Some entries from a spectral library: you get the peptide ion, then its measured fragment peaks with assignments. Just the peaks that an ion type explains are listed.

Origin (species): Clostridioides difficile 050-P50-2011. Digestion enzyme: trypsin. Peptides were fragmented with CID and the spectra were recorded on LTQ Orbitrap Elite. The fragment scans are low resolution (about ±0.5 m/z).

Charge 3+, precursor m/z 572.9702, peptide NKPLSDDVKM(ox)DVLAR
226.09	4	b2-NH3
243.19	2	b2
458.37	3	y4
459.38	1	y4 isotope
474.39	19	y8++
531.73	3	y9++
555.38	9	y5-H2O
630.52	3	b11++
632.74	2	y11++
689.50	2	y12++
720.30	3	y6
738.09	100	y13++
770.38	7	b7
771.42	2	b7 isotope
Est. probability: 0.99

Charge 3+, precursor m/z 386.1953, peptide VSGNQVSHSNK
159.12	4	a2
187.08	6	b2
457.38	3	y8++
477.00	2	y9-H2O++
485.90	79	y9++
520.49	7	y10-H2O++
529.43	100	y10++
572.37	2	y5
Est. probability: 0.99